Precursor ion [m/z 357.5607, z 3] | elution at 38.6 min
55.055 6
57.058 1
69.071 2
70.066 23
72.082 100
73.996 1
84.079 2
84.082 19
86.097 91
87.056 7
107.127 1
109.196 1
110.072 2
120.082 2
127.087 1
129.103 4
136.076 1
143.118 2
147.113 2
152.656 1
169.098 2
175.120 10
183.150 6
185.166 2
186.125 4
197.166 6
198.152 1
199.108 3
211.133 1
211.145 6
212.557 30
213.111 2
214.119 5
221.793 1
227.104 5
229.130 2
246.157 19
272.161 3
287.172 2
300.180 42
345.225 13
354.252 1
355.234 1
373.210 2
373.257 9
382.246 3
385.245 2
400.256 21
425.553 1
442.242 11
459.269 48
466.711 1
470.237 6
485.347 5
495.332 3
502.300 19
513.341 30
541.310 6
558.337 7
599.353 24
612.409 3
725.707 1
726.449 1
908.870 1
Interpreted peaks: {"immonium V": 72.08, "immonium L/I": 86.10, "y4+": 459.27, "b5+": 513.34, "b4+": 400.26, "y2+": 246.16, "immonium K-NH3": 84.08, "y3+": 345.23, "y4-NH3+": 442.24, "y1+": 175.12, "y5+": 558.34, "immonium N": 87.06, "y5-NH3+": 541.31, "a5+": 485.35, "int VN": 214.12, "int VN-CO": 186.13, "b6+": 612.41, "b4-H2O+": 382.25, "b5-H2O+": 495.33, "int SAI": 272.16, "b2-NH3+": 199.11, "y2-NH3+": 229.13, "b3+": 287.17, "int SAIL": 385.25, "b7+": 726.45}
Leading candidate: KSAILVNVAR - secure, 99%
Theoretical neutral mass: 1069.6608 Da | Error: -0.5 ppm | Intensity explained: 65% | Bond coverage: 7 of 9 | Organism: Cryptococcus neoformans

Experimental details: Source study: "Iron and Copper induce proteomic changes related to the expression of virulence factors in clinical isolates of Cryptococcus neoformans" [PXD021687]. The material is from Cryptococcus neoformans VNI. Sample details: strain: clinical isolate 2807 (VNI); material: cytoplasmic protein extract of yeast cells; medium: minimal medium. The protease here was trypsin. Tandem mass spectra were obtained on Q Exactive HF.